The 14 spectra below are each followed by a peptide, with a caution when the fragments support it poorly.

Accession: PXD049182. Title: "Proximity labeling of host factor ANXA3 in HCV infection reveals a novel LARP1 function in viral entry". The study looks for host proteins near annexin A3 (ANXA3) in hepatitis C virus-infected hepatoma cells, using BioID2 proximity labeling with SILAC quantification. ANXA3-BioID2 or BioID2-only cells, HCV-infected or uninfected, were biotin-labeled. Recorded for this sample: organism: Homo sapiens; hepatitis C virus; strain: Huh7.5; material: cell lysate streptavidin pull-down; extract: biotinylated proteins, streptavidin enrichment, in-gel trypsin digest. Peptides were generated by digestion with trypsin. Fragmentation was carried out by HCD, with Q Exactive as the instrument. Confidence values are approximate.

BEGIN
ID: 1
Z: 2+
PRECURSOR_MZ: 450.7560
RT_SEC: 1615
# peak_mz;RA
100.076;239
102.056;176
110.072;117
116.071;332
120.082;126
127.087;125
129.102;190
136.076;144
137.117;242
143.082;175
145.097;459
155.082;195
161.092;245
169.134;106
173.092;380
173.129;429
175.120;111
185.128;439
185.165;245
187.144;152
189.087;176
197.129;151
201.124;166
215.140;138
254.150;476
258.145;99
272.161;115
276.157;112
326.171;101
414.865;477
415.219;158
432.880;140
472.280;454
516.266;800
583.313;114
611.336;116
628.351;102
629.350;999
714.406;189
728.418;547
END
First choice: ATVLTTER[Label:13C(6)15N(4)]
Chance of being right: 99%
Other candidates: none
Mods: a heavy SILAC label on R8
Mass error: +2.5 ppm
Protein match: Pre-mRNA-processing factor 19 (PRPF19, Q9UMS4)
Stretches of unproven order: A1-T2, T6-E7
Fragment assignments: 185.128 y1, 415.219 y3, 516.266 y4, 629.350 y5, 728.418 y6, 173.092 b2, 272.161 b3, 611.336 y5-H2O, 155.082 b2-H2O, 254.150 b3-H2O, 145.097 a2, 173.129 internal TV-CO, 187.144 internal LT-CO, 197.129 internal LT-H2O, 201.124 internal TV, 215.140 internal LT, 102.056 imm. E

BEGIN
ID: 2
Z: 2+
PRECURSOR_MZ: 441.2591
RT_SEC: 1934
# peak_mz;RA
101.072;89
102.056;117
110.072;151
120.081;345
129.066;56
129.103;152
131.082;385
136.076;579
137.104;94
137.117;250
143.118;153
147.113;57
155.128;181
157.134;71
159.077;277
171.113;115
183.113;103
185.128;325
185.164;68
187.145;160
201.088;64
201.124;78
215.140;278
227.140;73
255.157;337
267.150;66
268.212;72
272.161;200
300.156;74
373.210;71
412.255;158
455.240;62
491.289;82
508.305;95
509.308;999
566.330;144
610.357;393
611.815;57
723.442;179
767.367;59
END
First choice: SAITPGGLR[Label:13C(6)15N(4)]
Chance of being right: 99%
Other candidates: none
Mods: a heavy SILAC label on R9
Mass error: +3.5 ppm
Protein match: Serine hydroxymethyltransferase, mitochondrial (SHMT2, P34897)
Stretches of unproven order: S1-A2, G6-L8
Fragment assignments: 185.128 y1, 412.255 y4, 509.308 y5, 255.157 y5++, 610.357 y6, 723.442 y7, 159.077 b2, 272.161 b3, 373.210 b4, 131.082 a2, 143.118 internal GL-CO, 171.113 internal GL, 187.145 internal IT-CO, 215.140 internal IT

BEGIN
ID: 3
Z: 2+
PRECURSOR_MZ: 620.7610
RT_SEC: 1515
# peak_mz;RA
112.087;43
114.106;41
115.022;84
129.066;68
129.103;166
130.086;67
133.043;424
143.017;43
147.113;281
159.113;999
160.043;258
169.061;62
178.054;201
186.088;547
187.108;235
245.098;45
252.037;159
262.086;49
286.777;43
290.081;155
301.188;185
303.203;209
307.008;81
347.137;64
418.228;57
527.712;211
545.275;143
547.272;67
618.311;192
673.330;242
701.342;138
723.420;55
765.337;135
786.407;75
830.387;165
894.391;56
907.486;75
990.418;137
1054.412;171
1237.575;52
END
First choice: SVC[Carbamidomethyl]EM[Oxidation]AEN[Deamidated]GVK
Chance of being right: 90%
Other candidates: none
Mods: carbamidomethylation on C3, oxidation on M5 and deamidation on N8
Mass error: -3.0 ppm
Protein match: Perilipin-2 (PLIN2, Q99541)
Stretches of unproven order: S1-V2, G9-V10
Fragment assignments: 147.113 y1, 303.203 y3, 418.228 y4, 547.272 y5, 618.311 y6, 765.337 y7, 894.391 y8, 1054.412 y9, 527.712 y9++, 187.108 b2, 347.137 b3, 129.103 y1-H2O, 130.086 y1-NH3, 701.342 y7-CH4SO, 830.387 y8-CH4SO, 990.418 y9-CH4SO, 159.113 a2, 262.086 internal C[Carbamidomethyl]E-CO, 290.081 internal C[Carbamidomethyl]E, 133.043 imm. C(cam)

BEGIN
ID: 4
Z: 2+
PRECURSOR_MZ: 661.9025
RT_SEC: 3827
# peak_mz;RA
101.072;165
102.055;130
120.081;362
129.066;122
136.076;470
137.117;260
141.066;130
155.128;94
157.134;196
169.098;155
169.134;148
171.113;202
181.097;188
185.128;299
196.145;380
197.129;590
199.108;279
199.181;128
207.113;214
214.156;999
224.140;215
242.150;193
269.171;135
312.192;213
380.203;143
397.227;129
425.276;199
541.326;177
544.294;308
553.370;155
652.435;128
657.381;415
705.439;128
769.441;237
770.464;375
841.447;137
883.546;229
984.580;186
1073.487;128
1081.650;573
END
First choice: QLPTLILFQGGK[Label:13C(6)15N(2)]
Chance of being right: 99%
Other candidates: none
Mods: a heavy SILAC label on K12
Mass error: +4.2 ppm
Protein match: Thioredoxin-related transmembrane protein 2 (TMX2, Q9Y320)
Stretches of unproven order: Q1-L2
Fragment assignments: 155.128 y1, 269.171 y3, 397.227 y4, 544.294 y5, 657.381 y6, 770.464 y7, 883.546 y8, 984.580 y9, 1081.650 y10, 541.326 y10++, 242.150 b2, 137.117 y1-H2O, 380.203 y4-NH3, 224.140 b2-H2O, 101.072 a1, 214.156 a2, 171.113 internal PT-CO, 181.097 internal PT-H2O, 199.108 internal PT, 312.192 internal LPT, 425.276 internal LPTL, 120.081 imm. F

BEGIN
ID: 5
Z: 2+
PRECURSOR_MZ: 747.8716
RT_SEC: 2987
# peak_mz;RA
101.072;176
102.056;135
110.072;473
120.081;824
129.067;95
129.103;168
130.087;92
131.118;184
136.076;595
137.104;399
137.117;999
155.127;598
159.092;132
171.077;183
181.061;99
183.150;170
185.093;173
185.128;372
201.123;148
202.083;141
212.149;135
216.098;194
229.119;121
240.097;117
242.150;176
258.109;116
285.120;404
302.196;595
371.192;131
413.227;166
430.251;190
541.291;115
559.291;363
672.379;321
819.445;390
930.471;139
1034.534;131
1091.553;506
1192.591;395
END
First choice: GGSTTGSQFLEQFK[Label:13C(6)15N(2)]
Chance of being right: 99%
Other candidates: none
Mods: a heavy SILAC label on K14
Mass error: +3.0 ppm
Protein match: Ubiquitin-associated protein 2-like (UBAP2L, Q14157)
Stretches of unproven order: G1-S3, S7-Q8
Fragment assignments: 155.127 y1, 302.196 y2, 430.251 y3, 559.291 y4, 672.379 y5, 819.445 y6, 1034.534 y8, 1091.553 y9, 1192.591 y10, 202.083 b3, 137.117 y1-H2O, 413.227 y3-NH3, 541.291 y4-H2O, 930.471 y7-NH3, 285.120 b4-H2O, 216.098 internal SQ, 240.097 internal EQ-H2O, 258.109 internal EQ, 371.192 internal LEQ, 101.072 imm. Q, 102.056 imm. E, 120.081 imm. F

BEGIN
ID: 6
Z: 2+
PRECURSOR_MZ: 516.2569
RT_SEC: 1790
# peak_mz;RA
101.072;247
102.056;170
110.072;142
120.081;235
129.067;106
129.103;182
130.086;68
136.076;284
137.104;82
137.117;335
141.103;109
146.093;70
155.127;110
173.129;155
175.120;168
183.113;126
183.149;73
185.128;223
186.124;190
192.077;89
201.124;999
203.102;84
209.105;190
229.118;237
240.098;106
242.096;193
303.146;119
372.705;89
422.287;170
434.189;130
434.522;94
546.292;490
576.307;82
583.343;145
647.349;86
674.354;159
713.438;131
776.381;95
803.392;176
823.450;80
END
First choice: DLEQPTYR[Label:13C(6)15N(4)]
Chance of being right: 99%
Other candidates: none
Mods: a heavy SILAC label on R8
Mass error: +3.2 ppm
Protein match: Tight junction protein 1 (TJP1, Q07157)
Stretches of unproven order: D1-L2, P5-Y7
Fragment assignments: 185.128 y1, 546.292 y4, 674.354 y5, 803.392 y6, 229.118 b2, 201.124 a2, 101.072 imm. Q, 102.056 imm. E, 136.076 imm. Y

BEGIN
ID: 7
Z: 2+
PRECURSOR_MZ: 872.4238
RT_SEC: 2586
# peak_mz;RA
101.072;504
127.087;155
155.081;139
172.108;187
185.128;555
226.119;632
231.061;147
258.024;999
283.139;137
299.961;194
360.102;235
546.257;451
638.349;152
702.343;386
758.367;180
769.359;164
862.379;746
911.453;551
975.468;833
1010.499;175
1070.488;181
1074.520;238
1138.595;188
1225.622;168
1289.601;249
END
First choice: TAGPQSQVLC[Carbamidomethyl]GVVM[Oxidation]DR[Label:13C(6)15N(4)]
Chance of being right: 90%
Other candidates: none
Mods: carbamidomethylation on C10, oxidation on M14 and a heavy SILAC label on R16
Mass error: +0.7 ppm
Protein match: Alpha-adducin (ADD1, P35611)
Stretches of unproven order: T1-Q5, S6-Q7, G11-V12, V13-D15
Fragment assignments: 185.128 y1, 546.257 y4, 702.343 y6, 862.379 y7, 975.468 y8, 1074.520 y9, 1289.601 y11, 638.349 y6-CH4SO, 1138.595 y10-CH4SO, 1225.622 y11-CH4SO, 155.081 b2-H2O, 226.119 internal PQ, 283.139 internal GPQ, 101.072 imm. Q

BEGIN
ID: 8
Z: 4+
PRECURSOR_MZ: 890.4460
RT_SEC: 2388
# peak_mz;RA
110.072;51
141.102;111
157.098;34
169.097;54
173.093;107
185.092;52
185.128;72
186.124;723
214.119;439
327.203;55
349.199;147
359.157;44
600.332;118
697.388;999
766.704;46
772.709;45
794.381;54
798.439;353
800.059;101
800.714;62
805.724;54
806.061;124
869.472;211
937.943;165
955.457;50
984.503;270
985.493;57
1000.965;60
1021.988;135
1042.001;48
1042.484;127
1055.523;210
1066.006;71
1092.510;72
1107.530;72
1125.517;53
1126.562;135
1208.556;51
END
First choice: NVLSDSR[Label:13C(6)15N(4)]PAM[Oxidation]APGSSHLGAPASTTTAADATPSGSLAR[Label:13C(6)15N(4)]
Chance of being right: 85%
Other candidates: none
Mods: a heavy SILAC label on R7, oxidation on M10 and a heavy SILAC label on R37
Mass error: +7.5 ppm
Protein match: Coronin-1B (CORO1B, Q9BR76)
Stretches of unproven order: N1-V2, S4-A19, S22-T25, S32-A36
Fragment assignments: 185.128 y1, 600.332 y6, 697.388 y7, 349.199 y7++, 798.439 y8, 869.472 y9, 984.503 y10, 1055.523 y11, 1126.562 y12, 794.381 y17++, 214.119 b2, 327.203 b3, 937.943 b19++, 1021.988 b21++, 1107.530 b23-NH3++, 1208.556 b25-NH3++, 186.124 a2, 141.102 internal PA-CO, 157.098 internal PS-CO, 169.097 internal PA, 173.093 internal TA, 185.092 internal PS, 359.157 internal TAAD, 110.072 imm. H

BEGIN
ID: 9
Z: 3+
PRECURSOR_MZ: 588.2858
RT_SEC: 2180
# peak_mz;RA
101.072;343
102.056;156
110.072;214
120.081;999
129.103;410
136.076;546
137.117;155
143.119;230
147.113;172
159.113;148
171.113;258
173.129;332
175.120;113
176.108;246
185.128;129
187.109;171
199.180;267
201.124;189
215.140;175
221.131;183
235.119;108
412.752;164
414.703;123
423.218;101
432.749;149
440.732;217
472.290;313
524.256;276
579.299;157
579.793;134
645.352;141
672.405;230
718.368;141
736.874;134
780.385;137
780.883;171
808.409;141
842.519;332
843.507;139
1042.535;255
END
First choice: FTQDTQPHYIYSPR[Label:13C(6)15N(4)]
Chance of being right: 35%
Other candidates: none
Fragment assignments: 185.128 y1, 645.352 y5, 808.409 y6, 1042.535 y8, 176.108 y3-H2O++, 221.131 a2, 101.072 imm. Q, 110.072 imm. H, 120.081 imm. F, 136.076 imm. Y

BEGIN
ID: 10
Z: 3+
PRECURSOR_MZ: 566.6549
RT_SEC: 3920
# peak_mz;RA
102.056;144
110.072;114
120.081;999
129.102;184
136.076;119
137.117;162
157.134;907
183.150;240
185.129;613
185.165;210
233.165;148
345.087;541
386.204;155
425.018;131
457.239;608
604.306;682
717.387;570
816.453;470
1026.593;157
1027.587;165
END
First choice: ALESSIAPIVIFASNR[Label:13C(6)15N(4)]
Chance of being right: 90%
Other candidates: none
Mods: a heavy SILAC label on R16
Mass error: +2.4 ppm
Protein match: RuvB-like 1 (RUVBL1, Q9Y265)
Stretches of unproven order: A1-L2, E3-A7, P8-I9, S14-R16
Fragment assignments: 386.204 y3, 457.239 y4, 604.306 y5, 717.387 y6, 816.453 y7, 1026.593 y9, 185.129 b2, 157.134 a2, 102.056 imm. E, 120.081 imm. F, 1027.587 y9 iso1

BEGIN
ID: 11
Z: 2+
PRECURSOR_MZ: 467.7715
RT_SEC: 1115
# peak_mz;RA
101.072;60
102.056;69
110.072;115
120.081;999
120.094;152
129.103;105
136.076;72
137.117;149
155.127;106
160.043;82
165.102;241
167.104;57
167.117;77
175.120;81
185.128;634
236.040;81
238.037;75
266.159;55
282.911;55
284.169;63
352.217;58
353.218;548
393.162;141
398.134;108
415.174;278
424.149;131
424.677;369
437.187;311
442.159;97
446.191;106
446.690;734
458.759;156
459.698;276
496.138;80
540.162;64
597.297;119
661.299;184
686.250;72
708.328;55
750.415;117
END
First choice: not identified

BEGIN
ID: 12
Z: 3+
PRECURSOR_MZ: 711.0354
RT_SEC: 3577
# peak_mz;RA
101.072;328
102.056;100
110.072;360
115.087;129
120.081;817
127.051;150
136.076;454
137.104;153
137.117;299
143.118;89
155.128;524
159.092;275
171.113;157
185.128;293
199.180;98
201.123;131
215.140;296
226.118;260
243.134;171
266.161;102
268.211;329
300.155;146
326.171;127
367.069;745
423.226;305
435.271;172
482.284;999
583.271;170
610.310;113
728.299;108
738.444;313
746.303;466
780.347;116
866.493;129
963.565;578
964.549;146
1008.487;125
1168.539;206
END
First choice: GDSFTHTPPLDPQELDILK[Label:13C(6)15N(2)]
Chance of being right: 90%
Other candidates: none
Mods: a heavy SILAC label on K19
Mass error: +5.6 ppm
Protein match: Epidermal growth factor receptor (EGFR, P00533)
Stretches of unproven order: G1-T7, P8-D11, E14-I17
Fragment assignments: 155.128 y1, 268.211 y2, 738.444 y6, 866.493 y7, 963.565 y8, 482.284 y8++, 746.303 b7, 1168.539 b11, 137.117 y1-H2O, 728.299 b7-H2O, 215.140 internal EL-CO, 226.118 internal PQ, 243.134 internal EL, 326.171 internal PLD, 423.226 internal PPLD, 583.271 internal PQELD, 101.072 imm. Q, 102.056 imm. E, 110.072 imm. H, 120.081 imm. F

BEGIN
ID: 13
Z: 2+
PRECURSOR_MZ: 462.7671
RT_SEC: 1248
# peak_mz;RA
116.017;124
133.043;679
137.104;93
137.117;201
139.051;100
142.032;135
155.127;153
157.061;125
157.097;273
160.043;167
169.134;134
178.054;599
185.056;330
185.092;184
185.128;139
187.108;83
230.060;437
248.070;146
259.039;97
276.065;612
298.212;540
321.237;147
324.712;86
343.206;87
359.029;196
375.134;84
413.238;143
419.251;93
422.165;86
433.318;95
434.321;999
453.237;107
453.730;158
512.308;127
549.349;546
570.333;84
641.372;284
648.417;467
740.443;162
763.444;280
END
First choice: SPVAVQSTK[Label:13C(6)15N(2)]
Chance of being right: 90%
Other candidates: none
Mods: a heavy SILAC label on K9
Mass error: +3.1 ppm
Protein match: Delta(3,5)-Delta(2,4)-dienoyl-CoA isomerase, mitochondrial (ECH1, Q13011)
Stretches of unproven order: V5-Q6, S7-T8
Fragment assignments: 155.127 y1, 343.206 y3, 570.333 y5, 641.372 y6, 740.443 y7, 419.251 y8++, 185.092 b2, 137.117 y1-H2O, 157.097 a2

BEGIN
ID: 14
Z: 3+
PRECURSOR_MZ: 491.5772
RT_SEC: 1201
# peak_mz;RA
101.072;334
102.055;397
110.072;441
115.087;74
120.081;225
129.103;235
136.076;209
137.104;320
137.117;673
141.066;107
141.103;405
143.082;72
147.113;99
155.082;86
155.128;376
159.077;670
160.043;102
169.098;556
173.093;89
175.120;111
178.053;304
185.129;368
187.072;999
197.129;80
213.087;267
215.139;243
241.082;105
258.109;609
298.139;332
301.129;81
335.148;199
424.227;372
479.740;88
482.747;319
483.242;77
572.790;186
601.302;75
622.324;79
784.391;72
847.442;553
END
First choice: DAAAPAEPQAQHTR[Label:13C(6)15N(4)]
Chance of being right: 80%
Other candidates: none
Fragment assignments: 185.129 y1, 622.324 y5, 847.442 y7, 424.227 y7++, 572.790 y10++, 187.072 b2, 258.109 b3, 479.740 y8-H2O++, 159.077 a2, 298.139 internal PAE, 101.072 imm. Q, 102.055 imm. E, 110.072 imm. H